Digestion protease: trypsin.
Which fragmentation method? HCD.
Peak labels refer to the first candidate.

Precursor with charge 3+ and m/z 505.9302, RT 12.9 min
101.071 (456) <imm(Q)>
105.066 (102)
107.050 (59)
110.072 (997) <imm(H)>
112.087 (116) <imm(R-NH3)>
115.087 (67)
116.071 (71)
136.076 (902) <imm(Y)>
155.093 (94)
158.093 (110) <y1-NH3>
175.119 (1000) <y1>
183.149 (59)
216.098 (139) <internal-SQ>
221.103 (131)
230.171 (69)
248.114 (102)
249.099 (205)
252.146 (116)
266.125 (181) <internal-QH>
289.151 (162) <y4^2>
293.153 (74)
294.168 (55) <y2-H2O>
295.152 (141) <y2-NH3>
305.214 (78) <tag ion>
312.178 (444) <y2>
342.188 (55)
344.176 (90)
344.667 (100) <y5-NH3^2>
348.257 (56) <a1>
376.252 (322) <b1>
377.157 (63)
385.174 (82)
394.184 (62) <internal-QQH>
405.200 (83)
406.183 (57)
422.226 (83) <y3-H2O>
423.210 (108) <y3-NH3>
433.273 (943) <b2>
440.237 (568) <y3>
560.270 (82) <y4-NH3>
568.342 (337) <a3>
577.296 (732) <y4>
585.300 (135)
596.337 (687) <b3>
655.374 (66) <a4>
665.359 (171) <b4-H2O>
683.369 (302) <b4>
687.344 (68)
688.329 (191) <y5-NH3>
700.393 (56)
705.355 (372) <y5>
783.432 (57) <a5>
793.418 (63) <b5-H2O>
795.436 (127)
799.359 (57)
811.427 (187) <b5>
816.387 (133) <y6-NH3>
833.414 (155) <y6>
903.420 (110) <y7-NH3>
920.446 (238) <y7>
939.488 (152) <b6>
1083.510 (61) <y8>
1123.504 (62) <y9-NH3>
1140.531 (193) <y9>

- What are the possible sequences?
  [+304.2071]-AGYSQQHQHR [high]

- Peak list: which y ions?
  y1, y2, y3, y4, y5, y6, y7, y8 and y9.

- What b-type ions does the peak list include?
  b1, b2, b3, b4, b5 and b6.

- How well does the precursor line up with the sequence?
  With a calculated m/z of 505.9294, the error comes to +1.6 ppm.

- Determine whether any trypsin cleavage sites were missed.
  Zero missed sites.